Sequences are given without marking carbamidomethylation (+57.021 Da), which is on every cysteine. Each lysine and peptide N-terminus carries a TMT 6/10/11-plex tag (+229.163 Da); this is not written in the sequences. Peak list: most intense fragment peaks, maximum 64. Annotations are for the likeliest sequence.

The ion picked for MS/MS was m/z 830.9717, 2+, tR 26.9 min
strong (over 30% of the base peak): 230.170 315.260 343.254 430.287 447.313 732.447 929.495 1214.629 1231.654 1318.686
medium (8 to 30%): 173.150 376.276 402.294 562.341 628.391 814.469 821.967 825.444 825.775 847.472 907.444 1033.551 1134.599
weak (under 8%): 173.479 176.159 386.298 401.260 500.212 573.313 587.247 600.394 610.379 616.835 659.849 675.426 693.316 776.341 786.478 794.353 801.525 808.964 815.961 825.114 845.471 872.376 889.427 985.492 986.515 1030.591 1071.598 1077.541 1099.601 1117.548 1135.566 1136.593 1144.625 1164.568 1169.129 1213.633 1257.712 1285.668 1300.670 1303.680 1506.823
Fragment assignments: 447.313 -> y2+ | 732.447 -> y5+ | 230.170 -> whole tag | 929.495 -> b6+ | 343.254 -> b1+ | 430.287 -> b2+ | 1214.629 -> b9+ | 1231.654 -> y9+ | 315.260 -> a1+ | 1318.686 -> y10+ | 376.276 -> y1+ | 847.472 -> y6+ | 821.967 -> prec-H2O++ | 562.341 -> y3+ | 1033.551 -> y7+ | 628.391 -> b4+ | 814.469 -> b5+ | 402.294 -> a2+ | 1134.599 -> y8+ | 1099.601 -> b8+ | 986.515 -> b7+ | 1285.668 -> b10+ | 659.849 -> y10++ | 675.426 -> y4+ | 610.379 -> b4-H2O+ | 1213.633 -> y9-H2O+ | 1300.670 -> y10-H2O+ | 500.212 -> internal PTWD | 600.394 -> a4+
Likeliest peptide: ISPTWDGLDAK
Posterior probability: 99%
Mods: only the fixed ones
Monoisotopic mass: 1659.9238 Da
Explained intensity: 81%
Protein: Uncharacterized protein (CHLRE_16g673050v5, A0A2K3CVL2)
Position in protein: 149-159
Residues the ladder does not order: none

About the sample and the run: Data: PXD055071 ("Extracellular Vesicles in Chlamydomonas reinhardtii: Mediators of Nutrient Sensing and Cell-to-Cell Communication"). The sample was taken from Chlamydomonas reinhardtii. Digestion protease: trypsin. Fragmentation by HCD; spectra measured on Orbitrap Fusion.